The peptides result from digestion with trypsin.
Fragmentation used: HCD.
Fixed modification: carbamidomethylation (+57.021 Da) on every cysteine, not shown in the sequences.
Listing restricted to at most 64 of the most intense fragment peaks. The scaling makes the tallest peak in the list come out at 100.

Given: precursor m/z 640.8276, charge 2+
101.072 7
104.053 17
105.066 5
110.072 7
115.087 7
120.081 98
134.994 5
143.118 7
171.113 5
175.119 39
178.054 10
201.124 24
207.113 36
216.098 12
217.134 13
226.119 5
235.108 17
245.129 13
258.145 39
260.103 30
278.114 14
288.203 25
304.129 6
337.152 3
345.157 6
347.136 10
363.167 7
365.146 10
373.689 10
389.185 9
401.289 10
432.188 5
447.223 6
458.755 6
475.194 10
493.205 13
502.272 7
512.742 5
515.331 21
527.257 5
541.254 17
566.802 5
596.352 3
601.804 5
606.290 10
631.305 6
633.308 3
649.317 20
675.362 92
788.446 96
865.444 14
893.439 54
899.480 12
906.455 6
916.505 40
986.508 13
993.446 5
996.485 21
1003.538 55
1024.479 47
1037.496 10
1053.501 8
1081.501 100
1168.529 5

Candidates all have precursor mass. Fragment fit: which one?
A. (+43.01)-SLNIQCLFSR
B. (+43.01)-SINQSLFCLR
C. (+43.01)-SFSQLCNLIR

C
Matched b and y fragment ions: 1 for A, 3 for B and 15 for C.

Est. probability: 0.99
Interpreted peaks:
175.119  y1
288.203  y2
401.289  y3
515.331  y4
675.362  y5
788.446  y6
916.505  y7
458.755  y7²⁺
1003.538  y8
502.272  y8²⁺
278.114  b2
365.146  b3
493.205  b4
606.290  b5
993.446  b8
899.480  y7-NH3
986.508  y8-NH3
566.802  y9-H2O²⁺
260.103  b2-H2O
347.136  b3-H2O
475.194  b4-H2O
337.152  a3
207.113  internal-FS-CO
216.098  internal-SQ
235.108  internal-FS
345.157  internal-FSQ-H2O
363.167  internal-FSQ
101.072  Q immonium
120.081  F immonium